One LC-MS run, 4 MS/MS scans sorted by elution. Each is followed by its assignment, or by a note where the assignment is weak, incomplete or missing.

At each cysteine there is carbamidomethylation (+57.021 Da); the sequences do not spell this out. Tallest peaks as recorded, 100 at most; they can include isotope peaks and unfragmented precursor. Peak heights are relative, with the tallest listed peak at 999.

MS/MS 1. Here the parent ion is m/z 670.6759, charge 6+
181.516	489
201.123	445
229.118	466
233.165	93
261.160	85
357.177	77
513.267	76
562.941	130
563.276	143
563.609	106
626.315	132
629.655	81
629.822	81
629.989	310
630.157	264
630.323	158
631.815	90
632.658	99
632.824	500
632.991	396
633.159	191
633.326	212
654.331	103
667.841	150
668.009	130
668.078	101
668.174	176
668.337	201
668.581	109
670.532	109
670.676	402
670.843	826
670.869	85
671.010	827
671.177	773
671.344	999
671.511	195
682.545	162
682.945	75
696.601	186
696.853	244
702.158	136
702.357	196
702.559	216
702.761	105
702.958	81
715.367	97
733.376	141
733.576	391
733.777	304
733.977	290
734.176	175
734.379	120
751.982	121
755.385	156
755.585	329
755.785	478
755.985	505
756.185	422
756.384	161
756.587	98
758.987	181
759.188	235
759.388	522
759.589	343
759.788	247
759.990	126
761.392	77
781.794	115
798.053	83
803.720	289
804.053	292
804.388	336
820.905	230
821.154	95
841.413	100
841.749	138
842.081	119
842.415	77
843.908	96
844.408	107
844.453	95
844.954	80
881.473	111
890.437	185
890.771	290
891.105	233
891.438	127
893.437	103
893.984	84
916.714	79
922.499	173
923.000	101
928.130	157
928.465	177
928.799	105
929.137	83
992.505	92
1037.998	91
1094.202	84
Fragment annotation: a2 = 201.123, b2 = 229.118, b3 = 357.177, b5 = 513.267, y14+++ = 562.941, y14+++ M+1 = 563.276, y14+++ M+2 = 563.609, y34^6 = 632.658, p-NH3^6 = 667.841, p-NH3^6 M+1 = 668.009, p-NH3^6 M+2 = 668.174, p-NH3^6 M+3 = 668.337, p^6 = 670.676, p^6 M+1 = 670.843, p^6 M+2 = 671.010, p^6 M+3 = 671.177, y12++ = 715.367, y21+++ = 803.720, y21+++ M+1 = 804.053, y21+++ M+2 = 804.388, y22+++ = 841.413, y22+++ M+1 = 841.749, y22+++ M+2 = 842.081, y22+++ M+3 = 842.415, y14++ = 843.908, y14++ M+1 = 844.408, y23+++ = 890.437, y23+++ M+1 = 890.771, y23+++ M+2 = 891.105, y23+++ M+3 = 891.438, y24+++ = 928.130, y24+++ M+1 = 928.465, y24+++ M+2 = 928.799, y24+++ M+3 = 929.137
Call: VEQGVVKPGDEVIFLPTHTTANPCTGKVFTVEM[+15.9949]HHK - 90%
PTMs: oxidation on M33

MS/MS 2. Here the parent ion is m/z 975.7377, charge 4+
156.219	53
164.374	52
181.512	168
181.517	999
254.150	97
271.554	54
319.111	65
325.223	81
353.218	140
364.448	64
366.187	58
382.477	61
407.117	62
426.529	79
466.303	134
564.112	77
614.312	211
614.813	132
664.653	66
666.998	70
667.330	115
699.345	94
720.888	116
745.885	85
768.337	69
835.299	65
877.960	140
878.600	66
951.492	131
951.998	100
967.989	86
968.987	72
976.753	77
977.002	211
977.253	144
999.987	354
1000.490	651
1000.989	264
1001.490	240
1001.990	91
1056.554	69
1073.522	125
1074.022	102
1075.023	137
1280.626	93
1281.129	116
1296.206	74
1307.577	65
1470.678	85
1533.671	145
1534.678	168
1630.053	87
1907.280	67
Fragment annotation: int. PGV = 254.150, int. PGVV = 353.218, int. PGVVL = 466.303, b11++ = 614.312, b11++ M+1 = 614.813, y18+++ = 666.998, y18+++ M+1 = 667.330, b6 = 699.345, b16++ = 877.960, b17++ = 951.492, b17++ M+1 = 951.998, y18-CH4SO++ = 967.989, y18++ = 999.987, y18++ M+1 = 1000.490, y18++ M+2 = 1000.989, y18++ M+3 = 1001.490, b9 = 1056.554, y19++ = 1073.522, y19++ M+1 = 1074.022, y23++ = 1280.626, y23++ M+1 = 1281.129, y11 = 1307.577, y13 = 1533.671, y13 M+1 = 1534.678
Call: FLSHDVPLFNGIVSDLFPGVVLPEPDYGHLM[+15.9949]EAMK - 35%; alternatively FLSHDVPLFNGIVSDLFPGVVLPEPDYGHLMEAM[+15.9949]K - 25%; alternatively none of these - 40%

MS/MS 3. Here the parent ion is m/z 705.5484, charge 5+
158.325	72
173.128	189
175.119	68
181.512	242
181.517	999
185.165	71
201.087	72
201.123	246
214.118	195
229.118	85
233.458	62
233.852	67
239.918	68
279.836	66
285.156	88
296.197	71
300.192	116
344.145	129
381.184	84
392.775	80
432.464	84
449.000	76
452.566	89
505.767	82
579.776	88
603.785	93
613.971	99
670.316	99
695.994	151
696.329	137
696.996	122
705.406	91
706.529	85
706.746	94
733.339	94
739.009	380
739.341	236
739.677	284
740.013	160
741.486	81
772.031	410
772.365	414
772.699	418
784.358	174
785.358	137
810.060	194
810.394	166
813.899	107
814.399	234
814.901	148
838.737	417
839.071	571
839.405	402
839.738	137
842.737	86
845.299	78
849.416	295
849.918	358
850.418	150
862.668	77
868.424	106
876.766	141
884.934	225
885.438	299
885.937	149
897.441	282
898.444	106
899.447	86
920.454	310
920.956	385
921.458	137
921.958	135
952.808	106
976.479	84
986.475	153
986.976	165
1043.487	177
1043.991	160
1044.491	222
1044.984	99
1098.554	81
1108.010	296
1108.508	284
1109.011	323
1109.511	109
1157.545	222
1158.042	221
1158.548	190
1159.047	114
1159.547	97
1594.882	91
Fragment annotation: int. LS-CO = 173.128, y1 = 175.119, int. AE = 201.087, int. LS = 201.123, b3 = 214.118, int. VE = 229.118, b4 = 285.156, int. SLV = 300.192, int. VED = 344.145, y17+++ = 613.971, b8 = 670.316, y19+++ = 695.994, y19+++ M+1 = 696.329, y20+++ = 739.009, y20+++ M+1 = 739.341, y20+++ M+2 = 739.677, y20+++ M+3 = 740.013, y21+++ = 772.031, y21+++ M+1 = 772.365, y21+++ M+2 = 772.699, b9 = 784.358, b9 M+1 = 785.358, y14++ = 813.899, y23+++ = 838.737, y23+++ M+1 = 839.071, y23+++ M+2 = 839.405, y23+++ M+3 = 839.738, y15++ = 849.416, y15++ M+1 = 849.918, y15++ M+2 = 850.418, y7 = 868.424, y16++ = 884.934, y16++ M+1 = 885.438, y16++ M+2 = 885.937, b10 = 897.441, b10 M+1 = 898.444, b10 M+2 = 899.447, y17++ = 920.454, y17++ M+1 = 920.956, y17++ M+2 = 921.458, y17++ M+3 = 921.958, y19++ = 1043.487, y19++ M+1 = 1043.991, y19++ M+2 = 1044.491, y19++ M+3 = 1044.984, y20++ = 1108.010, y20++ M+1 = 1108.508, y20++ M+2 = 1109.011, y20++ M+3 = 1109.511, y21++ = 1157.545, y21++ M+1 = 1158.042, y21++ M+2 = 1158.548, y21++ M+3 = 1159.047
Call: AAAAEANANLLSLVEDMAAAGLAMKEEVEQAHER - 90%
PTMs: none
Protein match: Uncharacterized protein (CHLRE_14g613800v5, A0A2K3CXF9)

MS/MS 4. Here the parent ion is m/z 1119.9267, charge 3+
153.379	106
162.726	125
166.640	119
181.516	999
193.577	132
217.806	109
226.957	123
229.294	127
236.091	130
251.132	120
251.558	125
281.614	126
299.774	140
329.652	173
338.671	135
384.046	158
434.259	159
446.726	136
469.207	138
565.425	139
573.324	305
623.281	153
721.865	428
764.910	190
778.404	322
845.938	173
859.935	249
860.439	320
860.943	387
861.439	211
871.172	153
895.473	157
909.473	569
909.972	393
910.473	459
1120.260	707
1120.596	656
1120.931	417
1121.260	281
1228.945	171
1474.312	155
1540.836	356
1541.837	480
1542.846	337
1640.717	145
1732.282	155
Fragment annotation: y5 = 573.324, b14++ = 721.865, b15++ = 778.404, b16++ = 859.935, b16++ M+1 = 860.439, b16++ M+2 = 860.943, b16++ M+3 = 861.439, b17++ = 909.473, b17++ M+1 = 909.972, b17++ M+2 = 910.473, y14 = 1540.836, y14 M+1 = 1541.837, y14 M+2 = 1542.846
Call: GGDPLHSLLNIMHGLYVPVVVANTTWPETVK - 60%; alternatively none of these - 40%

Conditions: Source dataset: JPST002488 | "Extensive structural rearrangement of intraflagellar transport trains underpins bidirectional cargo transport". The sample was taken from Chlamydomonas reinhardtii. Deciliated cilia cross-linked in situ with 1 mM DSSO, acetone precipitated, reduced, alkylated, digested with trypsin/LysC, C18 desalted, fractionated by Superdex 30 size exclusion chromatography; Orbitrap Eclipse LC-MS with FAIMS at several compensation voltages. Sample details: strain: CC-4422 (dhc1b-3, mt+); genotype: dhc1b-3 temperature-sensitive dynein-2 heavy chain mutant; material: cilia; treatment: 34 °C for 10 hours, in situ DSSO cross-linking; medium: Tris-acetate-phosphate (TAP); extract: DSSO cross-linked peptides, size exclusion chromatography fraction; fraction: SEC B2. Digestion protease: trypsin. Data were collected on Orbitrap Eclipse.